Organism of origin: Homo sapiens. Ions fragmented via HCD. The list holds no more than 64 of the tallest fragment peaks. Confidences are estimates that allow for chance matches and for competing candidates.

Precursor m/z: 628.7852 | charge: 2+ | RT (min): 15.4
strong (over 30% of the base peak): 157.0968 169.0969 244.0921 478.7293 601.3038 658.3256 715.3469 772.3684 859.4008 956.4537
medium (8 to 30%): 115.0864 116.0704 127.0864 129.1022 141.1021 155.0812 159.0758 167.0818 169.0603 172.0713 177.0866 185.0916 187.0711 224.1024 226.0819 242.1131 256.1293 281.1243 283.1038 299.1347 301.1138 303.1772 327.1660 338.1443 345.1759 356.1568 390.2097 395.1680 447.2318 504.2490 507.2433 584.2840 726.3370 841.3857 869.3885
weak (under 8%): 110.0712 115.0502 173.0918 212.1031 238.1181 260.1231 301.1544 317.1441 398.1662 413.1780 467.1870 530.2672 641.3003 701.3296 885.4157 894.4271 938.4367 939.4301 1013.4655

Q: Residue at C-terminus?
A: A, alanine.

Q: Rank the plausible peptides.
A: [+42.0106]-SGGGPSGGGPGGSGRA
Match probability: 99%

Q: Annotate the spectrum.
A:
115.0502	internal-GG
127.0864	internal-GP-CO
155.0812	internal-GP
157.0968	internal-PS-CO
159.0758	a2+
167.0818	internal-PS-H2O
169.0603	b2-H2O+
172.0713	internal-GGG
185.0916	internal-PS
187.0711	b2+
212.1031	internal-GGP
224.1024	internal-GPS-H2O
226.0819	b3-H2O+
242.1131	internal-GPS
244.0921	b3+
283.1038	b4-H2O+
299.1347	internal-GGPS
301.1138	b4+
303.1772	y3+
356.1568	internal-PSGGG
390.2097	y4+
398.1662	b5+
447.2318	y5+
467.1870	b6-H2O+
478.7293	y12++
504.2490	y6+
507.2433	y13++
601.3038	y7+
641.3003	y8-NH3+
658.3256	y8+
715.3469	y9+
772.3684	y10+
841.3857	y11-H2O+
859.4008	y11+
938.4367	y12-H2O+
939.4301	y12-NH3+
956.4537	y12+
1013.4655	y13+

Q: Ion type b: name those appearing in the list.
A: b2, b3, b4 and b5.